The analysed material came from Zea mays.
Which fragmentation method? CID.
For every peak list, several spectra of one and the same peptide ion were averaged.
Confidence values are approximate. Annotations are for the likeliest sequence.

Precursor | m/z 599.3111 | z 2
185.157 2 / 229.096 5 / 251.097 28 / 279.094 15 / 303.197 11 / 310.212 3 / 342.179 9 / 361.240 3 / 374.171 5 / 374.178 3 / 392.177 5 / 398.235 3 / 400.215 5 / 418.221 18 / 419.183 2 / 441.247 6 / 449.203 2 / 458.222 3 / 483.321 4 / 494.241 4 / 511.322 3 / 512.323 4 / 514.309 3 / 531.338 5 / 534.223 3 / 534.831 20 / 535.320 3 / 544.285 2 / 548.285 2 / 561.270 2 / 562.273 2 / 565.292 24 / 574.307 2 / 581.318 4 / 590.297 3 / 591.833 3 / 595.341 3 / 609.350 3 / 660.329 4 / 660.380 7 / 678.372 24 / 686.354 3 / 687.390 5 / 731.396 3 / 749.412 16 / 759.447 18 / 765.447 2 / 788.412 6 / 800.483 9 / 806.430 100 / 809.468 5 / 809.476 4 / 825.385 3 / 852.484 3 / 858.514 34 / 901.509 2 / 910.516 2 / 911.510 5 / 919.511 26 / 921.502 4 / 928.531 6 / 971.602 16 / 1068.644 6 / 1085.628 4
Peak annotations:
| m/z | ion |
|---|---|
| 303.197 | y3 +GVK |
| 418.221 | y4 +N[Deamidated] |
| 565.292 | y5 +F |
| 678.372 | y6 +I |
| 749.412 | y7 +A |
| 806.430 | y8 +G |
| 919.511 | y9 +I |
| 279.094 | b2 +DY |
| 392.177 | b3 +I |
| 449.203 | b4 +G |
| 400.215 | y4-H2O |
| 374.171 | b3-H2O |
| 251.097 | a2 |
| 590.297 | parent-H2O(2+) |
| 419.183 | FN[Deamidated]GV internal |
Proposed sequence: DYIGAIFN[Deamidated]GVK (secure, 99%)
PTMs: deamidation on N8
Intensity explained: 52%
Bond coverage: 7 of 10
Stretches of unproven order: D1-Y2, G9-K11